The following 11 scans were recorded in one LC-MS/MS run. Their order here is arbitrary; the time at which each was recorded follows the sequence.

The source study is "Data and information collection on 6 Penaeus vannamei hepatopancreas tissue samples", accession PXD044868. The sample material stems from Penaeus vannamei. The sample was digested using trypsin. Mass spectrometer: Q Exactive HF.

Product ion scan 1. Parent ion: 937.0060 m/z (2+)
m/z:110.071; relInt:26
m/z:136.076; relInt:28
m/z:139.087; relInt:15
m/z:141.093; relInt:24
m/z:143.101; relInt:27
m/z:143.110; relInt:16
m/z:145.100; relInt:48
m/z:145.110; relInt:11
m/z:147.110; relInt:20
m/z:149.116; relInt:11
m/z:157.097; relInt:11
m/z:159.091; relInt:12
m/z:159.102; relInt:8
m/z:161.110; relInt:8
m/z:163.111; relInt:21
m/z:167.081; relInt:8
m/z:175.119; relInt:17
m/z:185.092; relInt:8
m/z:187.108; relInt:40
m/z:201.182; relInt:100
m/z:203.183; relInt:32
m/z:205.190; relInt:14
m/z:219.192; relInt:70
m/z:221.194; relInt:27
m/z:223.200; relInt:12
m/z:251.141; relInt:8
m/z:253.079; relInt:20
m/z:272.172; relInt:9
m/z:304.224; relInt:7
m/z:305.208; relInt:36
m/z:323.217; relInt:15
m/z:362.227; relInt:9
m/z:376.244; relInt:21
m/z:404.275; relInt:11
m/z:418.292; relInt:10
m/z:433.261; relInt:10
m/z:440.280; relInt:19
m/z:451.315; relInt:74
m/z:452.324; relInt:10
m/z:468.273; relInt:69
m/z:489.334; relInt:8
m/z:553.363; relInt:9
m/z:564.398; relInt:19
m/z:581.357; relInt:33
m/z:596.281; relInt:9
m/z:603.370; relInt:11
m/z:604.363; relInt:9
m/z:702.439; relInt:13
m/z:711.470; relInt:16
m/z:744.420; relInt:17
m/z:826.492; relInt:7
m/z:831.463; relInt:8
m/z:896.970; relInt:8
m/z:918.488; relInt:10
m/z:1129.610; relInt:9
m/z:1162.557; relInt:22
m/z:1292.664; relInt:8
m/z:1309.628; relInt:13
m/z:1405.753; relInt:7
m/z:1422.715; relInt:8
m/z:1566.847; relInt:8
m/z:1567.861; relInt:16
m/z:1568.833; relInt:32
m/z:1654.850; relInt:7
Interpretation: [iTRAQ8plex]-YLYSSEDFIK[iTRAQ8plex]
Estimated confidence: 99%
Fragment matches: y1 (451.315), b1 (468.273), b2 (581.357), imm. Y (136.076), b7 (1162.557), a1 (440.280), y2 (564.398), b3 (744.420), y3 (711.470), b8 (1309.628), b5 (918.488), y7 (1129.610), a2 (553.363), y8 (1292.664), b9 (1422.715), b4 (831.463), y9 (1405.753), y4 (826.492)
tR = 45.3 min

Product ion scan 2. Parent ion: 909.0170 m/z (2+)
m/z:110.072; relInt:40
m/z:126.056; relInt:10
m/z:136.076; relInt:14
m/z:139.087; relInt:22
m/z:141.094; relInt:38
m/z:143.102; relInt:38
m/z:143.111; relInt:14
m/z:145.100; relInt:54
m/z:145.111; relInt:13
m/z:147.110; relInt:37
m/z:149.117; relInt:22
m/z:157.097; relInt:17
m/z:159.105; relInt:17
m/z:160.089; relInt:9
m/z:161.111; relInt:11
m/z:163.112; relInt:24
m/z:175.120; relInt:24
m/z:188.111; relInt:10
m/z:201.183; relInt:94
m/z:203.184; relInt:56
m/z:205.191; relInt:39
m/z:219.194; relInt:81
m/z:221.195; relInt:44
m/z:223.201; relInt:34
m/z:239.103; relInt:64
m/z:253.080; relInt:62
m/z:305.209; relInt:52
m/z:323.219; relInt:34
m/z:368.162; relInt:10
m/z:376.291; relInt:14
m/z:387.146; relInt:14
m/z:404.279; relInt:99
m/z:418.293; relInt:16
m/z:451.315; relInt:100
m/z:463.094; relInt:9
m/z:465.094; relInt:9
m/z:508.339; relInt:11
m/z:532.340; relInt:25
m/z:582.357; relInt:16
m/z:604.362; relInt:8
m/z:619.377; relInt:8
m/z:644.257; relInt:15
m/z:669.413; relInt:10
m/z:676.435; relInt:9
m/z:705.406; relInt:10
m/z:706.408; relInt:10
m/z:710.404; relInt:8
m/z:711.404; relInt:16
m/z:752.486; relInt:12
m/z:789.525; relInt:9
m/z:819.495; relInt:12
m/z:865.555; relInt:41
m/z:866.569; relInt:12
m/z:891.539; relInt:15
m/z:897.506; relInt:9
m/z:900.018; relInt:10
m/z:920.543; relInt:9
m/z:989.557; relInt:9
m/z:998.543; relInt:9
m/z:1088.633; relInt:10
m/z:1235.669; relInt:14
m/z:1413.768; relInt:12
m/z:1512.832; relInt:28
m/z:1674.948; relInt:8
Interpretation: [iTRAQ8plex]-VQSSLTSVEMK[iTRAQ8plex]
Estimated confidence: 99%
Fragment matches: y1 (451.315), b1 (404.279), b2 (532.340), y2 (582.357), y3 (711.404), a1 (376.291), b9 (1235.669), y10 (1413.768), b5 (819.495), b4 (706.408), b8-H2O (1088.633), precursor-H2O^2+ (900.018), y5 (897.506), y6 (998.543), b7-H2O (989.557), b6 (920.543), b3 (619.377)
tR = 37.2 min

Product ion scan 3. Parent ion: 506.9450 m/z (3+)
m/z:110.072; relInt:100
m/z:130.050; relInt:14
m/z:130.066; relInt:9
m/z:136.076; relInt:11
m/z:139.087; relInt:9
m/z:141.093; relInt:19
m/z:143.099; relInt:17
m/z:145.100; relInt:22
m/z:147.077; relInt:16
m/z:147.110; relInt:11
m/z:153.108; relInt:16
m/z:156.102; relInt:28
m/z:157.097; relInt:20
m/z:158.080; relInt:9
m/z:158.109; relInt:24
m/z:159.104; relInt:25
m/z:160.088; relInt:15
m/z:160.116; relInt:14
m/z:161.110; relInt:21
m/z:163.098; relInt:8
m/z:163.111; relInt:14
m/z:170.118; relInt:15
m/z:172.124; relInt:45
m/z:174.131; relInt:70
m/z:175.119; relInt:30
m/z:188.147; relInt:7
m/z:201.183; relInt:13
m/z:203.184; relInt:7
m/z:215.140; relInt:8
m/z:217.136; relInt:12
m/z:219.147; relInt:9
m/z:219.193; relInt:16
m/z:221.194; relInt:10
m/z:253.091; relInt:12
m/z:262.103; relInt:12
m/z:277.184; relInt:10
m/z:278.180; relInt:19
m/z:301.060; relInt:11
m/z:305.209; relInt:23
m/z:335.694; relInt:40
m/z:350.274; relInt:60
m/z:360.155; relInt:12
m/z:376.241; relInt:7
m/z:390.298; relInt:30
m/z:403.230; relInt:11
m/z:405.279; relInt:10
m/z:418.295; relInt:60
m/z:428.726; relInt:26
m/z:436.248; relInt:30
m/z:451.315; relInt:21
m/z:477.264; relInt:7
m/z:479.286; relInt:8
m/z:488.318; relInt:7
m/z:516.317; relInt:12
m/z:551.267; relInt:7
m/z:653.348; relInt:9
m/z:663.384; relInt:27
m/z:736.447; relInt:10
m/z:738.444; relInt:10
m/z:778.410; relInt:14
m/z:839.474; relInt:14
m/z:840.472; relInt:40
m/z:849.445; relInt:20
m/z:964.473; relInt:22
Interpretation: [iTRAQ8plex]-IHDADFLVER
Estimated confidence: 99%
Fragment matches: imm. H (110.072), b1 (418.295), b3^2+ (335.694), a1 (390.298), y1 (175.119), y5 (663.384), b5^2+ (428.726), y8 (964.473), y7 (849.445), b2^2+ (278.180), y6 (778.410), y4 (516.317), y3 (403.230), y9^2+ (551.267)
tR = 39.2 min

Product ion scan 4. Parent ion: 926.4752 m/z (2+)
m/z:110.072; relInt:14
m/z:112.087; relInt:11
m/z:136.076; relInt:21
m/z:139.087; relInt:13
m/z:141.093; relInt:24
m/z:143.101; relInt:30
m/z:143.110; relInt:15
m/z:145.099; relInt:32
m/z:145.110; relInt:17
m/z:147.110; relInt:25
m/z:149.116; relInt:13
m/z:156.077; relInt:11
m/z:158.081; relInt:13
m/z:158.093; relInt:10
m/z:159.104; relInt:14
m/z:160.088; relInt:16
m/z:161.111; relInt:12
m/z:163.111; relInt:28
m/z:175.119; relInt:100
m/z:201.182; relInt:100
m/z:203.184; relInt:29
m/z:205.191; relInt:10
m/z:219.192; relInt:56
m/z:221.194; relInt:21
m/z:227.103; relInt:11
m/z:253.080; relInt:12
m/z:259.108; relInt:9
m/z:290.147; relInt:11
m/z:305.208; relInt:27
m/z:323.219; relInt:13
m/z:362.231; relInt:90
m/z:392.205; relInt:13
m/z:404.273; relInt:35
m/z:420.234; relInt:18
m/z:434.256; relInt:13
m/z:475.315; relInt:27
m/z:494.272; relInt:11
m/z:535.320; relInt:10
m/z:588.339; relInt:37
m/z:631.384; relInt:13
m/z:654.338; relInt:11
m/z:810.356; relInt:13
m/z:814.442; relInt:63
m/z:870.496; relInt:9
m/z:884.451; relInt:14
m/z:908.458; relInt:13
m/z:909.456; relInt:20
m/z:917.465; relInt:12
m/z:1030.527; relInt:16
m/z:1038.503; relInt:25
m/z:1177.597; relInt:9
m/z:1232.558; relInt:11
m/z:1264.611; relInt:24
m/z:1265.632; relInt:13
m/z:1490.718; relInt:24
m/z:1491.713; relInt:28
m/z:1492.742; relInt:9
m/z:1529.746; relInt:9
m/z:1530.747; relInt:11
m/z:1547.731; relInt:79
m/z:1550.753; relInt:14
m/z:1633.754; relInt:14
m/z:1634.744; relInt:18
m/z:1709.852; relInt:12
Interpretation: [iTRAQ8plex]-GPESFSEPETQALR
Estimated confidence: 99%
Fragment matches: y1 (175.119), b1 (362.231), b12-NH3 (1547.731), y7 (814.442), b3 (588.339), y13 M+1 (1491.713), b7 (1038.503), b9 (1264.611), y13 (1490.718), b6 (909.456), y9 (1030.527), precursor-H2O^2+ (917.465), imm. R-NH3 (112.087), y1-NH3 (158.093), y10 (1177.597)
tR = 34.6 min

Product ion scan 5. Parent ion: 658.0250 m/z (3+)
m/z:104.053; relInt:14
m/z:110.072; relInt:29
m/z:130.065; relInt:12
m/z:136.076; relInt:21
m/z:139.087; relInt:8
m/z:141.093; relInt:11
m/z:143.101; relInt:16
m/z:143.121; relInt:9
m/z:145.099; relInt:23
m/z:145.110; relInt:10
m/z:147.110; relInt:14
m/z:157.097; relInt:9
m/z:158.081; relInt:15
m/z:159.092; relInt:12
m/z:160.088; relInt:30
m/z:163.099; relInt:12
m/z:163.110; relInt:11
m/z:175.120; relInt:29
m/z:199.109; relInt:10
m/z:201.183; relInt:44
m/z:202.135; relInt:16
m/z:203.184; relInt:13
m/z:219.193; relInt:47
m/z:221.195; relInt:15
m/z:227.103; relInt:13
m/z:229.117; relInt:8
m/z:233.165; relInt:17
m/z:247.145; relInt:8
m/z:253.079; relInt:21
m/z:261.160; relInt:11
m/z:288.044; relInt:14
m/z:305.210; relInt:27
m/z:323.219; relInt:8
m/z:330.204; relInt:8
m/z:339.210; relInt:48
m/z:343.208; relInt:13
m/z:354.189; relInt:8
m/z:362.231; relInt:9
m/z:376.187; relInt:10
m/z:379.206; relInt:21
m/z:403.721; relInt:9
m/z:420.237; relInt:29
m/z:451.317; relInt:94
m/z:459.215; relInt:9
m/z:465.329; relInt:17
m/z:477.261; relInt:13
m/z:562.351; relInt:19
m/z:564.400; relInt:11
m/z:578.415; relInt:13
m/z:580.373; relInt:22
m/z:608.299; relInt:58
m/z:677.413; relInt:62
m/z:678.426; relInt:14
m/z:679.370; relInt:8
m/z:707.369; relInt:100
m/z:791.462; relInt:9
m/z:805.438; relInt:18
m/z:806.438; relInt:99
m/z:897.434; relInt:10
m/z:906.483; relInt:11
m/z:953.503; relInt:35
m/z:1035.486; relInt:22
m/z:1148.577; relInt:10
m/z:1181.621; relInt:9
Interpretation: [iTRAQ8plex]-DGMVVFLDNPEK[iTRAQ8plex]
Estimated confidence: 99%
Fragment matches: b4 (707.369), b5 (806.438), y1 (451.317), y3 (677.413), b3 (608.299), y3^2+ (339.210), b6 (953.503), b1 (420.237), cleaved tag (305.210), y2-H2O (562.351), int. FL-CO (233.165), imm. M (104.053), b2 (477.261), int. PE (227.103), y5 (906.483), int. FL (261.160), int. PE-CO (199.109), int. FLD (376.187), y4 (791.462), b8 (1181.621), int. LD (229.117), a4 (679.370), int. VF (247.145), y3-H2O^2+ (330.204)
tR = 46.5 min

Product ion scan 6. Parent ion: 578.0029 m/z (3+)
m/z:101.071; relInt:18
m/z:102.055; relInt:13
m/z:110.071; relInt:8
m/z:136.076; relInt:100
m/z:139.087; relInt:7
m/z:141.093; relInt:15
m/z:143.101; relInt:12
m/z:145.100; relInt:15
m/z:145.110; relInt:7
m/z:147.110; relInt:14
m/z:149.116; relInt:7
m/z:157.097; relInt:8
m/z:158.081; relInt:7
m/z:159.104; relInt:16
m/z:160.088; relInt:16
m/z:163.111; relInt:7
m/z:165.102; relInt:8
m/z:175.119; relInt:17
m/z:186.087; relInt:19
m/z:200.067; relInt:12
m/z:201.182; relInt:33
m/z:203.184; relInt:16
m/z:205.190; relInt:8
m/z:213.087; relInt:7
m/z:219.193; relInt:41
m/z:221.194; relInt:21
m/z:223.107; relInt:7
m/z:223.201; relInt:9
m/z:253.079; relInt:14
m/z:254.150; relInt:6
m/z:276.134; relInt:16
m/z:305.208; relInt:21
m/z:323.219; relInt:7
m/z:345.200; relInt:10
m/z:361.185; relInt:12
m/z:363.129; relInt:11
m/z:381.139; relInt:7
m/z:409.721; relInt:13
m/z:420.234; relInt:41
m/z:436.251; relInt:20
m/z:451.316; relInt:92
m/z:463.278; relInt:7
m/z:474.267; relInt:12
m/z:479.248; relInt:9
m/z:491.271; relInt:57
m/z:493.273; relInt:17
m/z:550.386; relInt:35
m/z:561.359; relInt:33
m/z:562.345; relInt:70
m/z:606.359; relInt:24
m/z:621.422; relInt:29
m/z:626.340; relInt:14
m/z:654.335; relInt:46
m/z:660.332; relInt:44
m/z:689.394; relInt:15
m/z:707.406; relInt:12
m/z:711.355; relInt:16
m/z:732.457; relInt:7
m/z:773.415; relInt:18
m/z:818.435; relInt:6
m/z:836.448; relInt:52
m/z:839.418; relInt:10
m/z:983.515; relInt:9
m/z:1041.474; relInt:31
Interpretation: [iTRAQ8plex]-MGLTEFQAVK[iTRAQ8plex]
Estimated confidence: 99%
Fragment matches: y1 (451.316), b5 (836.448), y2 (550.386), y3 (621.422), b3 (606.359), b1 (436.251), imm. Q (101.071), b2 (493.273), b4-H2O (689.394), imm. E (102.055), b4 (707.406), b6 (983.515), y4-NH3 (732.457), b5-H2O (818.435)
tR = 42.2 min

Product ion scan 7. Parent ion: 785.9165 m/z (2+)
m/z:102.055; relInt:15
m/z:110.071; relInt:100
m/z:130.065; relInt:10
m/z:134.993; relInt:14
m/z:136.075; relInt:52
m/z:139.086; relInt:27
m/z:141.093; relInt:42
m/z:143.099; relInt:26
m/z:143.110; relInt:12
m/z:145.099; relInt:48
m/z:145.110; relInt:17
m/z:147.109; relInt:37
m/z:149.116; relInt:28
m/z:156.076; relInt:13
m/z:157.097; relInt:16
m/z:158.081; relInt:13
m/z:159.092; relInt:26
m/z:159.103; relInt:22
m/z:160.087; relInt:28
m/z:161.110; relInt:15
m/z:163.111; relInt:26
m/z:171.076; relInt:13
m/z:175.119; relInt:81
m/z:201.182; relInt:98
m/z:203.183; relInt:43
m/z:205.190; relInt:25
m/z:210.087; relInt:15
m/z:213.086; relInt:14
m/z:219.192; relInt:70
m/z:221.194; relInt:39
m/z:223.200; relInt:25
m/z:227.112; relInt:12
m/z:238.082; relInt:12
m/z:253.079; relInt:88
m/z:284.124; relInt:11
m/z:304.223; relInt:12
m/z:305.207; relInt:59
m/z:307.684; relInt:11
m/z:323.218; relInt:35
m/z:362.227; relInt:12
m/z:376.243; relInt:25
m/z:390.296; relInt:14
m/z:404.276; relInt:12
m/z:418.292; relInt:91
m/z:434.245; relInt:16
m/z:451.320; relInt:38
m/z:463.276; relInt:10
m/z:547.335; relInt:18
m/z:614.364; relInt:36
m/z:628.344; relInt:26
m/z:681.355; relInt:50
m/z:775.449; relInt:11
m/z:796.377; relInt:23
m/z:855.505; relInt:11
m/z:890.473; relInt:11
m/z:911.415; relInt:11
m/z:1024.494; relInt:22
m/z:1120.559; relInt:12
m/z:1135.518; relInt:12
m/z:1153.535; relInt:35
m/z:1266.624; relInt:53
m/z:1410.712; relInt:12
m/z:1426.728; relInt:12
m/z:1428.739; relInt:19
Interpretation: [iTRAQ8plex]-IELDDTEYLR
Estimated confidence: 99%
Fragment matches: b1 (418.292), y1 (175.119), imm. Y (136.075), y5 (681.355), y9 (1153.535), y6 (796.377), y8 (1024.494), b2 (547.335), y3-NH3 (434.245), imm. E (102.055), a1 (390.296), y9-H2O (1135.518), b7 (1120.559), b4 (775.449), b5 (890.473), y7 (911.415)
tR = 43.1 min

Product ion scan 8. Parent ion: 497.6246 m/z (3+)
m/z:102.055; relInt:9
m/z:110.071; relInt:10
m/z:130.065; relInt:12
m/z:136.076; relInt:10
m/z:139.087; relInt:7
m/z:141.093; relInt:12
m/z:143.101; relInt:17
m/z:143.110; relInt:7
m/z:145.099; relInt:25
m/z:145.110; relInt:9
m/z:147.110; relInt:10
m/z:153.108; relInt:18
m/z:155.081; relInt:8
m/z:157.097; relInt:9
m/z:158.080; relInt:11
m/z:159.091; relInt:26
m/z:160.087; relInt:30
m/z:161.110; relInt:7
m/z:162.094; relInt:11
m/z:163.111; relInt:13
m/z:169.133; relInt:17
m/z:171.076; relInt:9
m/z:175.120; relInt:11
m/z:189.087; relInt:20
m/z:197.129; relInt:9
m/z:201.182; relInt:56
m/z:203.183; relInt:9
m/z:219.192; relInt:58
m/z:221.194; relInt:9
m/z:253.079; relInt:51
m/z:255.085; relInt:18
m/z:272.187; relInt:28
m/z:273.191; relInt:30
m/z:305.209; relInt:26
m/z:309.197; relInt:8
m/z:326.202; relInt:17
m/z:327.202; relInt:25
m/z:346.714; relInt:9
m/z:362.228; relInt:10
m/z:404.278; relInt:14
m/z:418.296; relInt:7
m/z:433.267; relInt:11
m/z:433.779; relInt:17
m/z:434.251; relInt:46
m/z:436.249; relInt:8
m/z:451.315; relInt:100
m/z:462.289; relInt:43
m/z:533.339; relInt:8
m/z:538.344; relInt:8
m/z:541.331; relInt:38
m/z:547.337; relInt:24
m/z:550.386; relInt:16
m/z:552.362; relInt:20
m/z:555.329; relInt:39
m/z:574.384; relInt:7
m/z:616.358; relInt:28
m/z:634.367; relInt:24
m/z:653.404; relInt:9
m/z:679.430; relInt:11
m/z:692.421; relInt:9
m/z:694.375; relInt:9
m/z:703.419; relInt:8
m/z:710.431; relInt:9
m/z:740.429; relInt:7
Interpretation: [iTRAQ8plex]-ELSFGTTK[iTRAQ8plex]
Estimated confidence: 99%
Fragment matches: y1 (451.315), b1 (434.251), b3-H2O (616.358), cleaved tag (305.209), b2 (547.337), b3 (634.367), y2 (552.362), y4-H2O (692.421), imm. E (102.055), y4 (710.431), y3 (653.404), y4-H2O^2+ (346.714)
tR = 34.2 min

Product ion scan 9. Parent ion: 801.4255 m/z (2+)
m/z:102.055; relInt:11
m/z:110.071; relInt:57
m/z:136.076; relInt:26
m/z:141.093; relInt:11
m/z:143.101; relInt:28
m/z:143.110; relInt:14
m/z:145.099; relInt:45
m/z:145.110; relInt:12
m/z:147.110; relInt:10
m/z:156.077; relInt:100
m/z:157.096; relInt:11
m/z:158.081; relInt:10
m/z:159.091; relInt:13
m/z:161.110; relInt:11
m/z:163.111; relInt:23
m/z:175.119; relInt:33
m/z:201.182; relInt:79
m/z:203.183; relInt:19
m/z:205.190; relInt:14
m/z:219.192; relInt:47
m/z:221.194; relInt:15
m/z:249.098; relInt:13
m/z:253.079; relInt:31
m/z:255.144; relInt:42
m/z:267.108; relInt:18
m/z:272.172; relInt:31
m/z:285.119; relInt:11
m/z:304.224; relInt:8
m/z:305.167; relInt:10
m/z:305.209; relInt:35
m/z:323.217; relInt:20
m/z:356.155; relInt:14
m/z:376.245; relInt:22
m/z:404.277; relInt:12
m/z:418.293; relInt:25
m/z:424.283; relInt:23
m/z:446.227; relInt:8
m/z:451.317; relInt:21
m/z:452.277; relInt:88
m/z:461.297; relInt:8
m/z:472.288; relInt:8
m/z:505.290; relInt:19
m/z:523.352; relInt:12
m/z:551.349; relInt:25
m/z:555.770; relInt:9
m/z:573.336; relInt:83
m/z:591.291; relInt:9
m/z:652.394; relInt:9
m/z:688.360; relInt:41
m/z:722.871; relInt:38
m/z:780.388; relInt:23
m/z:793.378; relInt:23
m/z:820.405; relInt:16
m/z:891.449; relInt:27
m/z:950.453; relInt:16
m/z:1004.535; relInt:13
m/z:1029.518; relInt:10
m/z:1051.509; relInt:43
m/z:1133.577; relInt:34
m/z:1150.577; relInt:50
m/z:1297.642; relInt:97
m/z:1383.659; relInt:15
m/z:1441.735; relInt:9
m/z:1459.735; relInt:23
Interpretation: [iTRAQ8plex]-FVTFDDTSLPR
Estimated confidence: 99%
Fragment matches: b1 (452.277), y5 (573.336), y10 (1150.577), y9 (1051.509), y2-NH3 (255.144), y6 (688.360), y1 (175.119), y2 (272.172), b2 (551.349), a1 (424.283), y8 (950.453), a2 (523.352), b6 (1029.518), b3 (652.394), y4 (472.288)
tR = 47.3 min

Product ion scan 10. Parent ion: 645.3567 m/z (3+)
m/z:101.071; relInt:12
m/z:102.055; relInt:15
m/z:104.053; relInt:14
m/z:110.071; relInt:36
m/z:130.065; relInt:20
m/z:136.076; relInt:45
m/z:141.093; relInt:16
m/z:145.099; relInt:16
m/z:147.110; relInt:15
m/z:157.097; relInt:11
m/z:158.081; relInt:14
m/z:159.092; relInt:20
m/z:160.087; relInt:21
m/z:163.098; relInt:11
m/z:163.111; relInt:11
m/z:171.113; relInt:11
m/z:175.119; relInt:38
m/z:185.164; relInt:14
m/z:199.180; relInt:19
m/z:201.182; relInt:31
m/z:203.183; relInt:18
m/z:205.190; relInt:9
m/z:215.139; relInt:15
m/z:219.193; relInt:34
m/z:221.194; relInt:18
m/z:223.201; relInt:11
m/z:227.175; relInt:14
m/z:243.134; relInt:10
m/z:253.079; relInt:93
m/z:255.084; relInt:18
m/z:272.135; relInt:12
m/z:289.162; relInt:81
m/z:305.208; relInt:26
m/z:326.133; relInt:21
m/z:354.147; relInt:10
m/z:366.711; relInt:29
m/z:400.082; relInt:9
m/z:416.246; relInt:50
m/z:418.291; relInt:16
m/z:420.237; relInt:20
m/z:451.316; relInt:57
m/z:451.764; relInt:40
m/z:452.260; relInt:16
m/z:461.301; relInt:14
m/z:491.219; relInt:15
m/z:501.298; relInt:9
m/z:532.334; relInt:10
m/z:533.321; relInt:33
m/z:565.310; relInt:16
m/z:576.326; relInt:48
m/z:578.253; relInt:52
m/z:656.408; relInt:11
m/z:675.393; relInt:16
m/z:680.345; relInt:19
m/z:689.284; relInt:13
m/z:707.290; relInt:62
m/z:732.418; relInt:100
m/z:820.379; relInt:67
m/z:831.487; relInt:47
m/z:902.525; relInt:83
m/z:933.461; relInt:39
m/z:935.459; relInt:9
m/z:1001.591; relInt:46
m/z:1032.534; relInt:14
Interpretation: [iTRAQ8plex]-GVDVGVAVILESSDNR
Estimated confidence: 99%
Fragment matches: b5 (732.418), b7 (902.525), y2 (289.162), y7 (820.379), y6 (707.290), y5 (578.253), b3 (576.326), b6 (831.487), b8 (1001.591), y8 (933.461), y1 (175.119), int. IL-CO (199.180), b4 (675.393), imm. E (102.055), y4 (491.219), int. LE-CO (215.139), b2 (461.301), int. IL (227.175), y9 (1032.534), y6-H2O (689.284), y2-NH3 (272.135), int. VG (157.097), int. VA (171.113), int. LE (243.134), y6^2+ (354.147)
tR = 51.5 min

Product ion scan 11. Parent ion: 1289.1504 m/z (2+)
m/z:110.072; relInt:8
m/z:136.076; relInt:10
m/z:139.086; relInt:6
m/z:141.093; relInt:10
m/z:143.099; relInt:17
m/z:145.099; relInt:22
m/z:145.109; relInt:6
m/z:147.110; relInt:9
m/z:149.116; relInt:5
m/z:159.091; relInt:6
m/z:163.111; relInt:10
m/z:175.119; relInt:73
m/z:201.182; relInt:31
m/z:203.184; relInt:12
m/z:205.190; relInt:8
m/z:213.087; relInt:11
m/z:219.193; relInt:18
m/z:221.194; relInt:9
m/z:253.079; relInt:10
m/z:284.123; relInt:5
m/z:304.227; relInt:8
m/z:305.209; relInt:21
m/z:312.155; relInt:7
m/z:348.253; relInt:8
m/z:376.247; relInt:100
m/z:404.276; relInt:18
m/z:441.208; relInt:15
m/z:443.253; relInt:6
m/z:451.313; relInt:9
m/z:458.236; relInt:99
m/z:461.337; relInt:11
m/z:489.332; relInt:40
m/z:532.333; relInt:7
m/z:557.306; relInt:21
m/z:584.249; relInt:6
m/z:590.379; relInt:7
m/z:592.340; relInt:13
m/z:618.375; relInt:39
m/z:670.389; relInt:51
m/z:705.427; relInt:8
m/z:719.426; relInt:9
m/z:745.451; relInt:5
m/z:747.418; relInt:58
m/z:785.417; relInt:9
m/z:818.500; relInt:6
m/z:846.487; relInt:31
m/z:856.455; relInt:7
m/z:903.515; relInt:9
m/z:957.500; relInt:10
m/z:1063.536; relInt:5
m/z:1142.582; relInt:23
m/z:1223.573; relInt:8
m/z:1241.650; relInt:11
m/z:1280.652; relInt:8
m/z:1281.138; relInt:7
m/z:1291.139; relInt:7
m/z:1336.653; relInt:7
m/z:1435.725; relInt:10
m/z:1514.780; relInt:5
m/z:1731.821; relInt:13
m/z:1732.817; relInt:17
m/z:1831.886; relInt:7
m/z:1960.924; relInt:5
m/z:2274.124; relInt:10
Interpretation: [iTRAQ8plex]-ALEEVGC[Carbamidomethyl]C[Carbamidomethyl]IVGQTADIVPADR
Estimated confidence: 99%
Fragment matches: b1 (376.247), y4 (458.236), y1 (175.119), b4 (747.418), y6 (670.389), b2 (489.332), b3 (618.375), b5 (846.487), y11 (1142.582), y5 (557.306), y16 M+1 (1732.817), y4-NH3 (441.208), y16 (1731.821), a2 (461.337), y12 (1241.650), y9 (957.500), b10 (1435.725), b6 (903.515), a4 (719.426), y7 (785.417), precursor-NH3^2+ (1280.652), a1 (348.253), b8 (1223.573), b9 (1336.653), a3 (590.379), y8 (856.455), int. PAD (284.123), y14 (1514.780), b7 (1063.536)
tR = 53.5 min